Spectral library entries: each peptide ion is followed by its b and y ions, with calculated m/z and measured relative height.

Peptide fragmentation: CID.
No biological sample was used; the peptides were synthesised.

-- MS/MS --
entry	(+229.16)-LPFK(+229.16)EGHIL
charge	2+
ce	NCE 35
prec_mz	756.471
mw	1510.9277
   peak_mz     Height        ion
--------------------------------
  343.2543         30         b1
  382.2449          1         y3
  439.2664          2         y4
  440.3070          4         b2
  463.2870          5       y6^2
  472.8203          2       b4^2
  537.3416         15       b5^2
  565.8524          3       b6^2
  568.3090          3         y5
  585.3477         23       y8^2
  587.3754          2         b3
  634.3818         98       b7^2
  690.9238        100       b8^2
  925.5668          5         y6
  944.6334          3         b4
 1073.6759          6         b5
 1130.6974          3         b6
 1169.6880         59         y8

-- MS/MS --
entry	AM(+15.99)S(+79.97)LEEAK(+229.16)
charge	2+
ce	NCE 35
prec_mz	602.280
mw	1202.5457
   peak_mz     Height        ion
--------------------------------
  219.0798          5         b2
  376.2757        100         y1
  386.0782          9         b3
  409.7447          5       y5^2
  447.3128         60         y2
  493.2439          5       y6^2
  499.1622         11         b4
  566.7616         27       y7^2
  576.3555         82         y3
  628.2048         26         b5
  705.3980         64         y4
  757.2474         16         b6
  818.4821          9         y5
  828.2845         15         b7
  985.4805         15         y6

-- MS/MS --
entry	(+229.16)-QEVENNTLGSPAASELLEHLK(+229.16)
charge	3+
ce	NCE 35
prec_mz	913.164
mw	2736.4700
   peak_mz     Height        ion
--------------------------------
  313.7130         14       y3^2
  358.2288          9         b1
  376.2757         83         y1
  378.2343          3       y4^2
  434.7763          8       y5^2
  487.2714         27         b2
  489.3598         73         y2
  491.3184         19       y6^2
  555.8397          4       y7^2
  586.3398         38         b3
  599.3557         14       y8^2
  626.4187        100         y3
  634.8742         14       y9^2
  670.3928          8      y10^2
  715.3824         43         b4
  718.9192         95      y11^2
  755.4613         81         y4
  762.4352         25      y12^2
  790.9459         36      y13^2
  829.4253         38         b5
  847.4879         26      y14^2
  868.5453         77         y5
  898.0118         22      y15^2
  943.4683         38         b6
  955.0333          8      y16^2
  981.6295         39         y6
 1012.0547         18      y17^2
 1044.5159         40         b7
 1076.5760         14      y18^2
 1110.6720         32         y7
 1125.0660         64      b19^2
 1126.1102         27      y19^2
 1157.6000         68         b8
 1181.6080         77      b20^2
 1190.6315         12      y20^2
 1197.7041         52         y8
 1214.6215         38         b9
 1268.7412         23         y9
 1301.6534         90        b10
 1339.7783         10        y10
 1398.7063          1        b11
 1436.8311         48        y11
 1469.7434         10        b12
 1523.8630          6        y12
 1540.7805         10        b13
 1580.8845         16        y13
 1627.8125          3        b14
 1693.9686          3        y14
 1756.8551          5        b15
 1869.9392          4        b16
 1983.0232          4        b17

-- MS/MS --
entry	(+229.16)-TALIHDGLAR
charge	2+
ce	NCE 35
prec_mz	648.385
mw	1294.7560
   peak_mz     Height        ion
--------------------------------
  331.2179          6         b1
  359.2401          1         y3
  383.2447          2       b5^2
  391.2194          1       y7^2
  402.2550         12         b2
  416.2616        100         y4
  440.7581          3       b6^2
  447.7614          3       y8^2
  469.2689          9       b7^2
  483.2800          2       y9^2
  515.3391         18         b3
  525.8109         12       b8^2
  531.2885          6         y5
  561.3295         11       b9^2
  628.4232         21         b4
  668.3475         12         y6
  765.4821          7         b5
  781.4315         14         y7
  880.5090         93         b6
  894.5156         15         y8
  937.5305          2         b7
  965.5527         15         y9
 1050.6145          3         b8
 1121.6516         11         b9

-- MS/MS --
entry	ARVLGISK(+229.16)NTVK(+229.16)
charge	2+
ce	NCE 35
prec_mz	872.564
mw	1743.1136
   peak_mz     Height        ion
--------------------------------
  376.2757        100         y1
  475.3441         36         y2
  567.8660         21       y6^2
  576.3918         21         y3
  624.4080          7       y7^2
  652.9188         29       y8^2
  690.4348         21         y4
  709.4608         50       y9^2
  758.9950         43      y10^2
  837.0455         14      y11^2
 1047.6926         14         y5
 1054.6935          7         b8
 1134.7247         50         y6
 1168.7363         14         b9
 1247.8087         14         y7
 1269.7841          7        b10
 1304.8302         36         y8
 1368.8524         50        b11
 1417.9143         14         y9

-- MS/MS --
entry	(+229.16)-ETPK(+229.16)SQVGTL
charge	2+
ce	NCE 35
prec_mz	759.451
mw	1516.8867
   peak_mz     Height        ion
--------------------------------
  359.2128         14         b1
  460.2605         11         b2
  501.3052          5       b5^2
  517.2980          4         y5
  529.8240          8       y8^2
  557.3132          6         b3
  565.3345         47       b6^2
  580.3478          4       y9^2
  604.3301         12         y6
  614.8687         41       b7^2
  643.3795         51       b8^2
  693.9033        100       b9^2
  914.5712         10         b4
  961.5880          2         y7
 1001.6031          5         b5
 1058.6407         21         y8
 1129.6617          3         b6
 1159.6884         14         y9
 1228.7301          3         b7

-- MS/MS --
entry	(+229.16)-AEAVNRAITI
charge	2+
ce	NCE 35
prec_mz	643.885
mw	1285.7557
   peak_mz     Height        ion
--------------------------------
  233.1496         10         y2
  301.2073         21         b1
  429.2638          4       y8^2
  430.2499         46         b2
  435.7534         59       b6^2
  471.2719         35       b7^2
  501.2870         29         b3
  527.8140        100       b8^2
  573.3719          6         y5
  578.3378         94       b9^2
  600.3555         47         b4
  687.4148         12         y6
  714.3984         20         b5
  786.4832         21         y7
  857.5203         69         y8
  870.4995          3         b6
  941.5366          4         b7
  986.5629         38         y9
 1054.6206         15         b8
 1155.6683          2         b9

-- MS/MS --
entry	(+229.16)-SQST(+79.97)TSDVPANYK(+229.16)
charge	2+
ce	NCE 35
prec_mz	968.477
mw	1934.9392
   peak_mz     Height        ion
--------------------------------
  317.2022          2         b1
  376.2757         13         y1
  445.2608          8         b2
  532.2928          6         b3
  539.3391          8         y2
  561.8033          1       y8^2
  653.3820          7         y3
  702.8341          1      y10^2
  713.3068          2         b4
  724.4191          4         y4
  814.3546          5         b5
  821.4719         89         y5
  901.3865         31         b6
  920.5403        100         y6
 1016.4135         42         b7
 1035.5673         11         y7
 1115.4819         38         b8
 1122.5992         16         y8
 1223.6470         48         y9
 1283.5718          2        b10
 1397.6147          3        b11
 1491.6930          3        y11
 1560.6781          5        b12

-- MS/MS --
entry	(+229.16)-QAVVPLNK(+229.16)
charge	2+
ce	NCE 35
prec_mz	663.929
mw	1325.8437
   peak_mz     Height        ion
--------------------------------
  358.2288         20         b1
  376.2757          8         y1
  429.2659         23         b2
  490.3187         10         y2
  528.3343         57         b3
  603.4027          3         y3
  627.4027         68         b4
  700.4555        100         y4
  799.5239         33         y5
  837.5396          3         b6
  898.5923         13         y6
  951.5825          3         b7
  969.6295         21         y7

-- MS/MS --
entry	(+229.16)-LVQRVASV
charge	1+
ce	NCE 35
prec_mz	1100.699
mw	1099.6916
   peak_mz     Height        ion
--------------------------------
  343.2543         20         b1
  442.3227         46         b2
  531.3250         14         y5
  570.3813         49         b3
  659.3835         14         y6
  726.4824        100         b4
  758.4519         15         y7
  825.5508         27         b5
  896.5879         34         b6
  983.6199         80         b7